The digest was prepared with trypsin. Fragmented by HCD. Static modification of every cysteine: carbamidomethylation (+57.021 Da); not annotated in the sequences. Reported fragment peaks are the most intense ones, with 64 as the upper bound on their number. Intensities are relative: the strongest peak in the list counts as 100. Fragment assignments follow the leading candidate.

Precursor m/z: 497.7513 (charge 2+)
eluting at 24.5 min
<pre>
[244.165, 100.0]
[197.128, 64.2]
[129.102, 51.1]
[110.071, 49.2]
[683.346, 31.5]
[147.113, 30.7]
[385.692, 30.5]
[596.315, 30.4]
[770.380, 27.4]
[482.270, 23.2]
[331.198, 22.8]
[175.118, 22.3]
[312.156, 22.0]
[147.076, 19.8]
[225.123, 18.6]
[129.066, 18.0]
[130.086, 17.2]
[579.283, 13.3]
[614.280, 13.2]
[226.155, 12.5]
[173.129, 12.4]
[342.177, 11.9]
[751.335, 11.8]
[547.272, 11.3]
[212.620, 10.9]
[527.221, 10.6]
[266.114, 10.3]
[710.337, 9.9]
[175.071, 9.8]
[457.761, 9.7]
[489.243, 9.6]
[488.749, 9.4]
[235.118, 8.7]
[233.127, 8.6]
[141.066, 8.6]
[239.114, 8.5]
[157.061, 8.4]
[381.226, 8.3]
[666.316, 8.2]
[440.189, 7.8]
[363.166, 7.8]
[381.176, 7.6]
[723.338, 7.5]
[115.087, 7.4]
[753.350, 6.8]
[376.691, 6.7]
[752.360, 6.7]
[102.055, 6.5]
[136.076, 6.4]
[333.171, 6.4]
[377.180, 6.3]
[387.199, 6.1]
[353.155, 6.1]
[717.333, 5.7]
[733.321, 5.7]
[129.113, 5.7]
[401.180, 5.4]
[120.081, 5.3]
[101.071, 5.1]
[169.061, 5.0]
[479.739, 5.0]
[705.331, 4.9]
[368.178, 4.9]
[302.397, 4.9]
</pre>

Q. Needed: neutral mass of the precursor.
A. In daltons, 993.488, from (m/z − 1.00728) × 2.

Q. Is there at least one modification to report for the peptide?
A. Yes. Modification entry: cyclisation to pyroglutamate on the N-terminus.

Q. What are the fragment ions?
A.
y2+: 244.165
a2+: 197.128
y1-H2O+: 129.102
H immonium: 110.071
y6+: 683.346
y1+: 147.113
y7++: 385.692
y5+: 596.315
y7+: 770.380
y4+: 482.270
b3+: 312.156
int. SS-CO: 147.076
b2+: 225.123
y1-NH3+: 130.086
y5-NH3+: 579.283
b6+: 614.280
y2-H2O+: 226.155
y6++: 342.177
b7+: 751.335
int. SS: 175.071
prec-NH3++: 489.243
prec-H2O++: 488.749
int. HP: 235.118
y4-NH3++: 233.127
int. TH: 239.114
int. SS-H2O: 157.061
y3+: 381.226
y6-NH3+: 666.316
int. SNTH: 440.189
b4-H2O+: 381.176
a7+: 723.338
y7-NH3+: 753.350
y7-H2O++: 376.691
y7-H2O+: 752.360
y6-H2O++: 333.171
y7-NH3++: 377.180
int. NTH: 353.155
b7-H2O+: 733.321
Q immonium: 101.071

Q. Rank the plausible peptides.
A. [-17.0265]-QLSSNTHPK 99%

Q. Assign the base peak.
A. You are looking at y2+ at m/z 244.165, which corresponds to the last 2 residues (PK), charge 1+.

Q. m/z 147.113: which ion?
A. m/z 147.113 is y1+: the last residue (K), charge 1+.